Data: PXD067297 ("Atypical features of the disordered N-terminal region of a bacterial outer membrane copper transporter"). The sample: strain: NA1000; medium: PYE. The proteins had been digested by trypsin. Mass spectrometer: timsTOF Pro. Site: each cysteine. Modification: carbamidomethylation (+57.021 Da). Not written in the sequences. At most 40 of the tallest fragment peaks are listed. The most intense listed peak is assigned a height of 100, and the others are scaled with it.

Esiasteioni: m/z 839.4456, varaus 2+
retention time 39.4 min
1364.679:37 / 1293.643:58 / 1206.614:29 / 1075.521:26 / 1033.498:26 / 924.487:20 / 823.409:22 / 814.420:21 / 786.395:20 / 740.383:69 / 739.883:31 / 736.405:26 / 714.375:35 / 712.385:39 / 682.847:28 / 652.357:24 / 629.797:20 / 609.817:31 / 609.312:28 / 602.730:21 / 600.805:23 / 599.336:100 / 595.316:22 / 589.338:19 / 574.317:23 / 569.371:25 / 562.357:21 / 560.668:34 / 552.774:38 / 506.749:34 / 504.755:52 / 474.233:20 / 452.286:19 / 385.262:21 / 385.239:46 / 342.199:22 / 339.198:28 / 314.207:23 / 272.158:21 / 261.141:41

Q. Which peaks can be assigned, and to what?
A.
261.141 → y2
599.336 → y5
736.405 → y6
1206.614 → y10
1293.643 → y11
1364.679 → y12
682.847 → y12(2+)
314.207 → b3
385.239 → b4
714.375 → b7
1075.521 → y9-NH3
924.487 → b9-H2O
272.158 → internal-LAS
452.286 → internal-PQIL

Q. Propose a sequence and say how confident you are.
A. SILASNQDLHPQILE, probability 99%

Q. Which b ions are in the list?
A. b3, b4 and b7.

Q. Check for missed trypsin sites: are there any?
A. None present.

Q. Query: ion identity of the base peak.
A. m/z 599.336 is identified as y5, representing the last 5 residues (PQILE), charge 1+.

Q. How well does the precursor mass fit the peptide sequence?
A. From the calculated m/z, 839.4440, an error of +2.0 ppm follows.